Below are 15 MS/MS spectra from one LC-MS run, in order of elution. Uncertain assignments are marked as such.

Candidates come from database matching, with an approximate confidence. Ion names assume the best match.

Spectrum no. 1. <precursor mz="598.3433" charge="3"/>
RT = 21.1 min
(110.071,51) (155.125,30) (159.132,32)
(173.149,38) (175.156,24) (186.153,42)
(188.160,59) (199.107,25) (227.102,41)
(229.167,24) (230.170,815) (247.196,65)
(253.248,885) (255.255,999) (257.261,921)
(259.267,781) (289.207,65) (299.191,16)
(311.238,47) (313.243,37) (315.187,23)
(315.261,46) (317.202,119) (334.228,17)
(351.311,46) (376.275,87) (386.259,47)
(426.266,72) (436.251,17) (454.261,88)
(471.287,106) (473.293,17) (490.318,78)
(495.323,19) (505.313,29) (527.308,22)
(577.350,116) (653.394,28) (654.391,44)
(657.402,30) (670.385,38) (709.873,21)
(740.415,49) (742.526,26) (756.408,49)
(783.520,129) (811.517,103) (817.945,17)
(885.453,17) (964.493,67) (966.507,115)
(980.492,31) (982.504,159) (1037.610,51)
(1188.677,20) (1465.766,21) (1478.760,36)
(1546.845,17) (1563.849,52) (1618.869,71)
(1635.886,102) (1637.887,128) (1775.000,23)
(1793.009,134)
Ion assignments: 110.071 is H immonium, 230.170 is cleaved tag, 289.207 is a1, 317.202 is b1, 376.275 is y1, 426.266 is a2, 436.251 is b2-H2O, 454.261 is b2, 473.293 is y2-NH3, 490.318 is y2, 527.308 is b5++, 577.350 is y3, 670.385 is y7++, 740.415 is y4, 783.520 is a3, 811.517 is b3, 964.493 is y6-H2O, 982.504 is y6, 1793.009 is prec
Call: (+229.16)-SHK(+229.16)P(+15.99)EYSNK(+229.16)
Probability correct: 0.50
Could also be: another sequence or form 0.50
Measured neutral mass: 1792.008 Da

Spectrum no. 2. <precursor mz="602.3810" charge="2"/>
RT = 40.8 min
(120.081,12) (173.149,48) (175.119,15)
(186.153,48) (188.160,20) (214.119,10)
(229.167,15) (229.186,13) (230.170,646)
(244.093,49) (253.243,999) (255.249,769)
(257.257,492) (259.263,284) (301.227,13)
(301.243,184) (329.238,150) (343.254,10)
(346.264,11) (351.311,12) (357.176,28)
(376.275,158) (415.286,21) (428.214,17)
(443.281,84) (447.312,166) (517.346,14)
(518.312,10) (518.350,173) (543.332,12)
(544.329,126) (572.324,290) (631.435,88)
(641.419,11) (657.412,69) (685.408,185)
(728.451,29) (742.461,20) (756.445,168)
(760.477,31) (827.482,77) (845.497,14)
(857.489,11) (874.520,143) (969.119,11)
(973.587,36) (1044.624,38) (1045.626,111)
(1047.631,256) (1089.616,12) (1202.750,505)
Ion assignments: 230.170 is cleaved tag, 301.243 is a1, 329.238 is b1, 357.176 is int. NEL, 376.275 is y1, 415.286 is a2, 428.214 is int. NELA, 443.281 is b2, 447.312 is y2, 518.350 is y3, 544.329 is a3, 572.324 is b3, 631.435 is y4, 657.412 is a4, 685.408 is b4, 728.451 is a5, 742.461 is y5-H2O, 756.445 is b5, 760.477 is y5, 827.482 is b6, 857.489 is y6-NH3, 874.520 is y6, 1202.750 is prec
Call: (+229.16)-VNELAAK(+229.16) selected as M+1
Probability correct: 0.99
Measured neutral mass: 1202.747 Da (M+1 peak) | Residues whose order the peaks leave open: none

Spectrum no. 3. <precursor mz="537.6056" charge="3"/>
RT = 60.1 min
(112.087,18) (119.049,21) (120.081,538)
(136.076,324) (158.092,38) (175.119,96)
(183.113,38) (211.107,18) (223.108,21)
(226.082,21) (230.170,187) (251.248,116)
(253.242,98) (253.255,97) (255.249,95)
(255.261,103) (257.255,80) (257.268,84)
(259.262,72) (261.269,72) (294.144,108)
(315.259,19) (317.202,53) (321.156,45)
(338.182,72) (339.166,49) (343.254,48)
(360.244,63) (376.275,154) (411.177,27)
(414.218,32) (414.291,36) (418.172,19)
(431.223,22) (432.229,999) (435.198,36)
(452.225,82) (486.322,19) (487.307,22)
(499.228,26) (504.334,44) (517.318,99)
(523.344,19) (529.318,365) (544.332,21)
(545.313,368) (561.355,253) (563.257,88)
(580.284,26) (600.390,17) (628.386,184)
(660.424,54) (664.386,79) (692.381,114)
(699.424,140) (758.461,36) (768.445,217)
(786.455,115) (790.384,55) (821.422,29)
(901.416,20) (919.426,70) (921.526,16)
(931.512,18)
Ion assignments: 112.087 is R-NH3 immonium, 120.081 is F immonium, 136.076 is Y immonium, 158.092 is y1-NH3, 175.119 is y1, 183.113 is int. N(-17.03)L-CO, 211.107 is int. N(-17.03)L, 230.170 is cleaved tag, 317.202 is b1, 321.156 is y2-NH3, 338.182 is y2, 339.166 is int. N(-17.03)LQ, 414.218 is b2-H2O, 432.229 is b2, 435.198 is y3-NH3, 452.225 is y3, 517.318 is a3, 545.313 is b3, 563.257 is y4-NH3, 580.284 is y4, 664.386 is a4, 692.381 is b4, 790.384 is y6, 821.422 is b5, 901.416 is b6-NH3, 919.426 is y7
Call: (+229.16)-SDLFEN(-17.03)LQNYR
Probability correct: 0.70
Could also be: another sequence or form 0.30
Measured neutral mass: 1609.795 Da

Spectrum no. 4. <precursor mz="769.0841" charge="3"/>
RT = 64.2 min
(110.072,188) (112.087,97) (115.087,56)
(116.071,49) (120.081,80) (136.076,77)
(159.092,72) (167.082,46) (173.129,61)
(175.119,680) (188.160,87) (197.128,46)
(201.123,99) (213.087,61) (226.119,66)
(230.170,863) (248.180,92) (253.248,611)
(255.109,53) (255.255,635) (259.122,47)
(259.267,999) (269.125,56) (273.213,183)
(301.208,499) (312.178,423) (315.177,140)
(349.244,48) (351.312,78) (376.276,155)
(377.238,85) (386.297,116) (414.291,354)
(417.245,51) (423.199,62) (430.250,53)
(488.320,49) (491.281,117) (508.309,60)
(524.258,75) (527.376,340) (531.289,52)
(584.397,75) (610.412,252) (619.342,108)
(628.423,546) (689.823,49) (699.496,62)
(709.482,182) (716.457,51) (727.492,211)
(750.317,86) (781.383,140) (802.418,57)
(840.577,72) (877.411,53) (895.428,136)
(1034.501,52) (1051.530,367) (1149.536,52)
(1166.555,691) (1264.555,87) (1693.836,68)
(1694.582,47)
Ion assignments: 112.087 is R-NH3 immonium, 136.076 is Y immonium, 173.129 is int. TV-CO, 175.119 is y1, 201.123 is int. TV, 213.087 is int. PN(+0.98), 230.170 is cleaved tag, 273.213 is a1, 301.208 is b1, 386.297 is a2, 414.291 is b2, 417.245 is y3, 527.376 is b3, 531.289 is y4, 610.412 is b4-H2O, 628.423 is b4, 689.823 is y11++, 699.496 is a5, 709.482 is b5-H2O, 727.492 is b5, 781.383 is y6, 840.577 is b6, 877.411 is y7-H2O, 895.428 is y7, 1034.501 is y8-NH3, 1051.530 is y8, 1149.536 is y9-NH3, 1166.555 is y9, 1264.555 is y10-NH3
Call: (+229.16)-AILTVLSPN(+0.98)DRNSYNLER
Probability correct: 0.90
Measured neutral mass: 2304.230 Da | Residues whose order the peaks leave open: P8-N9, S13-Y14, L16-E17

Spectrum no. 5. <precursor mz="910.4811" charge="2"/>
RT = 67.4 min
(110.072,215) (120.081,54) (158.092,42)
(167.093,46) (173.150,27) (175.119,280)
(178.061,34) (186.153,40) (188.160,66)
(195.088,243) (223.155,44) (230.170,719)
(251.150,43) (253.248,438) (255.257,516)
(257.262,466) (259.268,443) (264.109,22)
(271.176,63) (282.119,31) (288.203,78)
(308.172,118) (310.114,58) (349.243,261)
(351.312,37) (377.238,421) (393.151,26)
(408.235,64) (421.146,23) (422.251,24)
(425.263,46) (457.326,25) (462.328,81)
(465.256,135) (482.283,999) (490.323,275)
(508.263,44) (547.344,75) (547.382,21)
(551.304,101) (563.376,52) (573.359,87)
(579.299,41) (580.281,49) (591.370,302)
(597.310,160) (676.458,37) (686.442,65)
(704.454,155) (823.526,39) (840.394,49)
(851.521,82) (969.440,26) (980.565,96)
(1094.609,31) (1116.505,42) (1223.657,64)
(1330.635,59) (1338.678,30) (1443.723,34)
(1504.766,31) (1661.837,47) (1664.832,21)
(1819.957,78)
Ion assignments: 110.072 is H immonium, 120.081 is F immonium, 158.092 is y1-NH3, 167.093 is int. GH-CO, 175.119 is y1, 195.088 is int. GH, 223.155 is int. HI-CO, 230.170 is cleaved tag, 251.150 is int. HI, 271.176 is y2-NH3, 288.203 is y2, 308.172 is int. GHI, 310.114 is int. N(+0.98)GH, 349.243 is a1, 377.238 is b1, 408.235 is y3-NH3, 425.263 is y3, 462.328 is a2, 465.256 is y4-NH3, 482.283 is y4, 490.323 is b2, 563.376 is a3, 573.359 is b3-H2O, 580.281 is y5-NH3, 591.370 is b3, 597.310 is y5, 676.458 is a4, 686.442 is b4-H2O, 704.454 is b4, 823.526 is a5, 840.394 is y7, 851.521 is b5, 969.440 is y8, 980.565 is b6, 1094.609 is b7, 1116.505 is y9, 1223.657 is b8, 1330.635 is y11, 1338.678 is b9, 1443.723 is y12, 1819.957 is prec
Call: (+229.16)-FLTLFENEN(+0.98)GHIR
Probability correct: 0.99
Measured neutral mass: 1818.948 Da | Residues whose order the peaks leave open: none

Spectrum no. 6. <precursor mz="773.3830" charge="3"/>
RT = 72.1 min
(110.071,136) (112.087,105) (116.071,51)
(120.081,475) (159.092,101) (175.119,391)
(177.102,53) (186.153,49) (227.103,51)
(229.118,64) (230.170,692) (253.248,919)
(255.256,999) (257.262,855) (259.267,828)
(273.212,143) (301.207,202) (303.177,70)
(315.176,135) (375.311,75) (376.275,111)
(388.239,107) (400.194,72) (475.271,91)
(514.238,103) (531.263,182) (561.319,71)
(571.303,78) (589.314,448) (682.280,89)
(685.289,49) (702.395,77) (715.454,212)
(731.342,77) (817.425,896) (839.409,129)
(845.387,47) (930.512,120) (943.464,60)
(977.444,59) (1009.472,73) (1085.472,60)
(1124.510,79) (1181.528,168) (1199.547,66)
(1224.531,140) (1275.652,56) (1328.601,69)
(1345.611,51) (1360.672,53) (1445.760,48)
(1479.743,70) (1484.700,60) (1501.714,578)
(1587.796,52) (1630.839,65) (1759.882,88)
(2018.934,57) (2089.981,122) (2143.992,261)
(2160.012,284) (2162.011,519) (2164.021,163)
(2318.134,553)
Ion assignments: 112.087 is R-NH3 immonium, 120.081 is F immonium, 175.119 is y1, 230.170 is cleaved tag, 273.212 is a1, 301.207 is b1, 303.177 is y2, 388.239 is b2, 400.194 is y3-NH3, 475.271 is b3, 514.238 is y4-NH3, 531.263 is y4, 561.319 is a4, 571.303 is b4-H2O, 589.314 is b4, 702.395 is b5, 731.342 is y6, 839.409 is b6, 845.387 is y7, 1009.472 is y18++, 1360.672 is b11, 1479.743 is y13, 1587.796 is b13, 2318.134 is prec
Call: (+229.16)-ASSNLDLFGFGINAENNQR + a sodium ion in place of a proton (+21.982 Da) (site open)
Probability correct: 0.90
Measured neutral mass: 2317.127 Da

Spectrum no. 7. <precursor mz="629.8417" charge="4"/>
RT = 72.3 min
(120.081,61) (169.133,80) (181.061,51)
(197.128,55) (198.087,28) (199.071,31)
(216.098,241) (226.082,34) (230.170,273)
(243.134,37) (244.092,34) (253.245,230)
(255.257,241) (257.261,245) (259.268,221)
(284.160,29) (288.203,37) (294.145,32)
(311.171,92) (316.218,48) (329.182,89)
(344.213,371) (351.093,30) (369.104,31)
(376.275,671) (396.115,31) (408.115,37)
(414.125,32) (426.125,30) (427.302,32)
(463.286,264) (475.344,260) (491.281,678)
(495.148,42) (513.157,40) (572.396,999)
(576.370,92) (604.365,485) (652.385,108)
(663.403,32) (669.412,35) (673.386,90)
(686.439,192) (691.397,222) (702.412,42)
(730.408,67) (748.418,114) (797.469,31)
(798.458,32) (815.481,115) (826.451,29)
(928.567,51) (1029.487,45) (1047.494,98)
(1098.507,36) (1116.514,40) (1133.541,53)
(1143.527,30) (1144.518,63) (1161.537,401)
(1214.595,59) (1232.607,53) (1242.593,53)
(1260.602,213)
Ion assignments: 120.081 is F immonium, 169.133 is int. PV-CO, 197.128 is int. PV, 198.087 is int. SQ-H2O, 216.098 is int. SQ, 226.082 is int. EN-H2O, 230.170 is cleaved tag, 243.134 is int. IE, 244.092 is int. EN, 311.171 is int. NPV, 316.218 is a1, 329.182 is int. ISQ, 344.213 is b1, 376.275 is y1, 414.125 is int. SD(-18.01)DN, 463.286 is a2, 475.344 is y2, 491.281 is b2, 572.396 is y3, 576.370 is a3, 604.365 is b3, 663.403 is a4, 669.412 is y4-NH3, 673.386 is b4-H2O, 686.439 is y4, 691.397 is b4, 730.408 is b5-H2O, 748.418 is b5, 797.469 is y5-H2O, 798.458 is y5-NH3, 815.481 is y5, 928.567 is y6, 1029.487 is b8-H2O, 1047.494 is b8, 1133.541 is a9, 1143.527 is b9-H2O, 1144.518 is b9-NH3, 1161.537 is b9, 1232.607 is a10, 1242.593 is b10-H2O, 1260.602 is b10
Call: (+229.16)-NFLSGSD(-18.01)DNVISQIENPVK(+229.16)
Probability correct: 0.35
Could also be: (+229.16)-NFLSGSDD(-18.01)NVISQIENPVK(+229.16) 0.35; (+229.16)-NFLSGS(-18.01)DDNVISQIENPVK(+229.16) 0.20
Measured neutral mass: 2515.338 Da

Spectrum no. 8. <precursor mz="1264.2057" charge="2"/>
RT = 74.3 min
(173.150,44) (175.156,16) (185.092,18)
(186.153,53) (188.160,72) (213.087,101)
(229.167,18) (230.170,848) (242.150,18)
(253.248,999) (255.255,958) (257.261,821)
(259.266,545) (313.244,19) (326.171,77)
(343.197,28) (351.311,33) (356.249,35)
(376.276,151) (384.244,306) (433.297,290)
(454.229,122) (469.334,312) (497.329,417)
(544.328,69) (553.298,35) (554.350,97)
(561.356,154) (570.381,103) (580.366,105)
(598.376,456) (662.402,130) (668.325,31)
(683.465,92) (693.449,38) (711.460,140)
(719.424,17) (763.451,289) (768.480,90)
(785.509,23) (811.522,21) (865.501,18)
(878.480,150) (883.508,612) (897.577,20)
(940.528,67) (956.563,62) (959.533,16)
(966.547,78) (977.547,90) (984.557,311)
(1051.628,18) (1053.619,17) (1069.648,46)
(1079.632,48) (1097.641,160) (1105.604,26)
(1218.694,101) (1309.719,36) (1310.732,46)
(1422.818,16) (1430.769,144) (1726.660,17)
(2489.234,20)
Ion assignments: 185.092 is int. PD-CO, 213.087 is int. PD, 230.170 is cleaved tag, 242.150 is int. LQ, 326.171 is int. IPD, 356.249 is a2, 376.276 is y1, 384.244 is b2, 433.297 is y2, 454.229 is int. PDLQ, 469.334 is a3, 497.329 is b3, 544.328 is y3-NH3, 553.298 is int. PDLQV, 561.356 is y3, 570.381 is a4, 580.366 is b4-H2O, 598.376 is b4, 662.402 is y4, 668.325 is int. PDLQVD, 683.465 is a5, 693.449 is b5-H2O, 711.460 is b5, 763.451 is y5, 768.480 is b6, 865.501 is b7-H2O, 878.480 is y6, 883.508 is b7, 956.563 is a8, 959.533 is y7-H2O, 966.547 is b8-H2O, 977.547 is y7, 984.557 is b8, 1069.648 is a9, 1079.632 is b9-H2O, 1097.641 is b9, 1105.604 is y8, 1218.694 is y9, 1309.719 is b11, 1310.732 is b11 isotope, 1430.769 is y11
Call: (+229.16)-PGLTIGDTIPDLQVDTTQGK(+229.16)
Probability correct: 0.98
Measured neutral mass: 2526.397 Da | Residues whose order the peaks leave open: P1-G2, P10-D11

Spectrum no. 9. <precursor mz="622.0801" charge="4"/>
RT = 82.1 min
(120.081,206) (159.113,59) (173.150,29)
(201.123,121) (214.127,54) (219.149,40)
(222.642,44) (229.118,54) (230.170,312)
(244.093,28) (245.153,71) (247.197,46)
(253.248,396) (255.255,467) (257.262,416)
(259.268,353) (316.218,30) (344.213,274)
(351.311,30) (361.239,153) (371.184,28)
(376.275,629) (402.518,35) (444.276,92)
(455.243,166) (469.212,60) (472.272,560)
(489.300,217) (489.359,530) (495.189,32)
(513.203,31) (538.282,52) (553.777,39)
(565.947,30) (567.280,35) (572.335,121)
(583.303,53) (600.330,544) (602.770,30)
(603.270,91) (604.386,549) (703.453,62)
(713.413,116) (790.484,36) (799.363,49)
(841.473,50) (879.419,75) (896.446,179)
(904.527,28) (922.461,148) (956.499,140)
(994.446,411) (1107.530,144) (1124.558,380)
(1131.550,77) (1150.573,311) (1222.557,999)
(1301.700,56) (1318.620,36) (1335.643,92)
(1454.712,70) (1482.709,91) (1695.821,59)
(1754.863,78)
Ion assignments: 120.081 is F immonium, 201.123 is int. LD-CO, 229.118 is int. LD, 230.170 is cleaved tag, 316.218 is a1, 344.213 is b1, 376.275 is y1, 444.276 is a2, 455.243 is b2-NH3, 472.272 is b2, 489.359 is y2, 572.335 is a3, 583.303 is b3-NH3, 600.330 is b3, 604.386 is y3, 703.453 is y4, 713.413 is b4, 790.484 is y5, 841.473 is b5, 904.527 is y6, 994.446 is b6, 1107.530 is b7, 1222.557 is b8, 1318.620 is b9-NH3, 1335.643 is b9, 1454.712 is a10, 1482.709 is b10, 1695.821 is b12
Call: (+229.16)-NQQLQDLDLFVNSVDLK(+229.16) + a calcium ion in place of two protons (+37.947 Da) (site open)
Probability correct: 0.45
Could also be: (+229.16)-NQQLQDLDIFVNSVDIK(+229.16), carrying a calcium ion in place of two protons (+37.947 Da) at an undetermined site 0.45
Measured neutral mass: 2484.291 Da

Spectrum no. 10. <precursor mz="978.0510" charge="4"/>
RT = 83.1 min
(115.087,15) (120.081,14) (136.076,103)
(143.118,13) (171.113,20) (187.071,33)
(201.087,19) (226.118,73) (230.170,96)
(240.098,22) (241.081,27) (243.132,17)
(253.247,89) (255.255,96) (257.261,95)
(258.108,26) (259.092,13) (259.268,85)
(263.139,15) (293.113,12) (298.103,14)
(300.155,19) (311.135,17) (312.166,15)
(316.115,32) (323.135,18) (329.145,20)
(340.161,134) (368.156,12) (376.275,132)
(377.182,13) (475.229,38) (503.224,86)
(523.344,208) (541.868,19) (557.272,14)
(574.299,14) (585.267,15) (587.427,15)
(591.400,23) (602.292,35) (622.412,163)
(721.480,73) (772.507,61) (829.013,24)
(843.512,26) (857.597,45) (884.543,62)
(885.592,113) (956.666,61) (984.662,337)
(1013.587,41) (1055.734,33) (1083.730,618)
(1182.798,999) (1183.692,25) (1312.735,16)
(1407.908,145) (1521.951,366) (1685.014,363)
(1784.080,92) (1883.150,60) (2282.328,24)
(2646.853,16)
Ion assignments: no assignments
Call: no reliable match
Measured neutral mass: 3908.175 Da

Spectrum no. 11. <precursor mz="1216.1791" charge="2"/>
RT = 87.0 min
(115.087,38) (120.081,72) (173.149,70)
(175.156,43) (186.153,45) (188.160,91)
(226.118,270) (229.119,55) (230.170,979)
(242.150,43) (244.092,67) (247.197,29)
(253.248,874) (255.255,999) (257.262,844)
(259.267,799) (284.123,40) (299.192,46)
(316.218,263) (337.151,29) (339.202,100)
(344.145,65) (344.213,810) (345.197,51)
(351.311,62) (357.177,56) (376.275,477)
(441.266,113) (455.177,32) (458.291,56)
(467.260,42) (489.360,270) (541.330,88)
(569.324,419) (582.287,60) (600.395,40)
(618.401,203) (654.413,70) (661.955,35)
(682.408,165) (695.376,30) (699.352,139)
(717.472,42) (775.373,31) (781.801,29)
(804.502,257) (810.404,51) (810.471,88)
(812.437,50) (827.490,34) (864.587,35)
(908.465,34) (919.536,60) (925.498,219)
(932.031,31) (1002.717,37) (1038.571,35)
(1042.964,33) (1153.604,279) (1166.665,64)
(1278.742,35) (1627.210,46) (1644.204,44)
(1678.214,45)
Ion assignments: 120.081 is F immonium, 230.170 is cleaved tag, 316.218 is a1, 339.202 is int. PQL, 344.145 is int. DLD, 344.213 is b1, 357.177 is int. LQD, 376.275 is y1, 441.266 is b2, 467.260 is int. PQLQ, 489.360 is y2, 541.330 is a3, 569.324 is b3, 582.287 is int. PQLQD, 600.395 is y3-H2O, 618.401 is y3, 654.413 is a4, 682.408 is b4, 695.376 is int. PQLQDL, 717.472 is y4, 804.502 is y5, 810.471 is b5, 908.465 is b6-NH3, 919.536 is y6, 925.498 is b6, 1038.571 is b7, 1153.604 is b8, 1278.742 is y9
Call: (+229.16)-NPQLQDLDIFVN(+0.98)SVEIK(+229.16)
Probability correct: 0.99
Measured neutral mass: 2430.344 Da | Residues whose order the peaks leave open: I9-V11

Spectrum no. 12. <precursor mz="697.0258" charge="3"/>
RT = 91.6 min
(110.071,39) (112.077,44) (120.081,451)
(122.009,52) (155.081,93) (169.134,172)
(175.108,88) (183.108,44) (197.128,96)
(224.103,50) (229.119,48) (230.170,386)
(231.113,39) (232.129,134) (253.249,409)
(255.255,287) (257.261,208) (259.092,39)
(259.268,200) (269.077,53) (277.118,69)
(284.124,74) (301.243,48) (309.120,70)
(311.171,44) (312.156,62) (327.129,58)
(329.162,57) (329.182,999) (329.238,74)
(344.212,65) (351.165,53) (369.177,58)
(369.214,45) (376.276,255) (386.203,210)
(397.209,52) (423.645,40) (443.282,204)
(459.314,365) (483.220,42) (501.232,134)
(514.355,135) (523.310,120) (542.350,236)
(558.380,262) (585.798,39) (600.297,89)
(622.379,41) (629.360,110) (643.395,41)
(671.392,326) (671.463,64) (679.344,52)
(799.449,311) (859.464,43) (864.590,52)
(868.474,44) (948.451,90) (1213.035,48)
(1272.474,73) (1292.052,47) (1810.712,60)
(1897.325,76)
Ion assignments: 120.081 is F immonium, 230.170 is cleaved tag, 301.243 is a1, 329.238 is b1, 376.276 is y1, 443.282 is b2, 459.314 is y2-CH4SO, 514.355 is a3, 523.310 is y2, 542.350 is b3, 558.380 is y3-CH4SO, 622.379 is y3, 643.395 is a4, 671.392 is b4, 671.463 is y4-CH4SO, 799.449 is b5, 948.451 is b6
Call: [+229.1629]-VNVEQC[+45.9877]FEELVM[+15.9949]K[+229.1629] selected as M+1
Probability correct: 0.90
Measured neutral mass: 2088.056 Da (M+1 peak)

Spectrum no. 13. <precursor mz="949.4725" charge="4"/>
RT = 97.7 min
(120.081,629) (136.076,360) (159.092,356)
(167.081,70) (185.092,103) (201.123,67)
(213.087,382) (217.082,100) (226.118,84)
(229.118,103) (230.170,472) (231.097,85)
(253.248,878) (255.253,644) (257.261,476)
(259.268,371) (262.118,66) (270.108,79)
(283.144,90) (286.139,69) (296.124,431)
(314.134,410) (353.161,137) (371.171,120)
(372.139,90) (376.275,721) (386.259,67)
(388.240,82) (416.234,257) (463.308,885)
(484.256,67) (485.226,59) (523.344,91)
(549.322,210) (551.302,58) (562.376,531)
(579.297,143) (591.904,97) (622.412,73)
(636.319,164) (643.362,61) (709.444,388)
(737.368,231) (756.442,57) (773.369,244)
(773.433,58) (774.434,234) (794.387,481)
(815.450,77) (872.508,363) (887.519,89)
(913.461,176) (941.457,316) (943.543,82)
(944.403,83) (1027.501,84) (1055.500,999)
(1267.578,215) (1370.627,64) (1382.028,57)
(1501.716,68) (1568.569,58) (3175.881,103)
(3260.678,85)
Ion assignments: 120.081 is F immonium, 136.076 is Y immonium, 159.092 is W immonium, 167.081 is int. PS-H2O, 185.092 is int. PS, 201.123 is int. DL-CO, 213.087 is int. PD, 217.082 is int. DT, 229.118 is int. DL, 230.170 is cleaved tag, 231.097 is int. TE, 262.118 is int. FN, 296.124 is int. PDT-H2O, 314.134 is int. PDT, 353.161 is int. PSW-H2O, 371.171 is int. PSW, 376.275 is y1, 388.240 is a2, 416.234 is b2, 463.308 is y2, 484.256 is int. LPSW, 551.302 is a3, 562.376 is y3, 579.297 is b3, 636.319 is b4, 709.444 is y4, 737.368 is b5, 794.387 is b6, 872.508 is y5, 913.461 is a7, 941.457 is b7, 943.543 is y6, 1027.501 is a8, 1055.500 is b8, 1267.578 is b10
Call: (+229.16)-GEYGTGFNPDTPDTLPSWLTEDDLAYFVSK(+229.16) selected as M+1
Probability correct: 0.90
Measured neutral mass: 3793.861 Da (M+1 peak) | Residues whose order the peaks leave open: G1-E2, P9-D10, T11-L24

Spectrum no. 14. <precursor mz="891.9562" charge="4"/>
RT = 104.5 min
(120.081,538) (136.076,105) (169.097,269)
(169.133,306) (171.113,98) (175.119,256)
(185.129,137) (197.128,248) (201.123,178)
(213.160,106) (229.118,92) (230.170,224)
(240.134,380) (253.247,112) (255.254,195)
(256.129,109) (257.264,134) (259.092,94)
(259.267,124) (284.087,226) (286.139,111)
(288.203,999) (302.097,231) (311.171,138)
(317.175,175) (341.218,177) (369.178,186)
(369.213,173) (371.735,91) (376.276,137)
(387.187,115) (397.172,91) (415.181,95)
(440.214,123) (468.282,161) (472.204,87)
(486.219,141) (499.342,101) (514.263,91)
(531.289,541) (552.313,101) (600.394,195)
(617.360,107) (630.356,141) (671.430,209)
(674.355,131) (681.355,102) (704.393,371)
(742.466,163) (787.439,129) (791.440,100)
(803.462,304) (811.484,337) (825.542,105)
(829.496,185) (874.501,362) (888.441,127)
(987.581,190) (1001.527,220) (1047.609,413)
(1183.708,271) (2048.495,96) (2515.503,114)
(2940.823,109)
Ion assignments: 120.081 is F immonium, 136.076 is Y immonium, 175.119 is y1, 256.129 is int. PTG, 284.087 is b3-H2O, 286.139 is int. GDI, 288.203 is y2, 302.097 is b3, 369.213 is int. AVPT, 387.187 is a4, 397.172 is b4-H2O, 415.181 is b4, 468.282 is int. PTGIV, 617.360 is y5, 704.393 is y6, 803.462 is y7, 874.501 is y8, 987.581 is y9, 1183.708 is y11
Call: EGDIIAVPTGIVFWM(+15.99)YNDQDTPVIAVSLTDIR
Probability correct: 0.55
Could also be: EGDIIAVPTGIVFW(+15.99)MYNDQDTPVIAVSLTDIR 0.15; EGDIIAVP(+15.99)TGIVFWMYNDQDTPVIAVSLTDIR 0.15
Measured neutral mass: 3563.796 Da

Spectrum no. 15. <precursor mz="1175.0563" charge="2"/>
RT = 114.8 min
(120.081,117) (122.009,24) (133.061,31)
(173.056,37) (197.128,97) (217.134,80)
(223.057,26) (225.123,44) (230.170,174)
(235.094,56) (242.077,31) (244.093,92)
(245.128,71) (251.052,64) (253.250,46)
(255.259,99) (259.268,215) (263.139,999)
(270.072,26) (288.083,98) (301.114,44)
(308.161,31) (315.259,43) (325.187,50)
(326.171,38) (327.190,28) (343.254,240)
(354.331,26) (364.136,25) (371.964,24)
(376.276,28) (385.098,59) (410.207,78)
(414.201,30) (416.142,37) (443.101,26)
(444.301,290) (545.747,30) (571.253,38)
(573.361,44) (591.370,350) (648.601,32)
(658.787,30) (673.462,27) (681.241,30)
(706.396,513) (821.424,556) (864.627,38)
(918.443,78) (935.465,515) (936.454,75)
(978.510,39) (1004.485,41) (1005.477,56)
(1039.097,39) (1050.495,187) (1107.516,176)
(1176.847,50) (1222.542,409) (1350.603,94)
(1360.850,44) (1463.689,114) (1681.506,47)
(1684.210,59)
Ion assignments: 120.081 is F immonium, 173.056 is int. DG, 223.057 is int. TC[+45.9877]-CO, 230.170 is cleaved tag, 244.093 is int. DQ, 245.128 is y2-H2O, 251.052 is int. TC[+45.9877], 263.139 is y2, 288.083 is int. DGD, 301.114 is int. GDQ, 315.259 is a1, 343.254 is b1, 364.136 is int. LTC[+45.9877], 410.207 is y3, 414.201 is int. GDQL, 416.142 is int. DGDQ, 444.301 is b2, 573.361 is b3-H2O, 591.370 is b3, 706.396 is b4, 821.424 is b5, 918.443 is b6-NH3, 935.465 is b6, 1050.495 is b7, 1107.516 is b8, 1222.542 is b9, 1350.603 is b10, 1463.689 is b11
Call: [+229.1629]-LTFDDNDGDQLTC[+45.9877]IIFPF
Probability correct: 0.90
Measured neutral mass: 2348.098 Da

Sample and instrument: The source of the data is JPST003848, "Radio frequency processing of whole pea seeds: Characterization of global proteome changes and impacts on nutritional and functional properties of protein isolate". The sample material stems from Lathyrus oleraceus subsp. oleraceus. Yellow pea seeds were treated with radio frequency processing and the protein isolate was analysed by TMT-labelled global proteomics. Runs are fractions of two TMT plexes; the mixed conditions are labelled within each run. Sample details: material: seed protein isolate. The peptides result from digestion with trypsin. Acquisition was done on Q Exactive.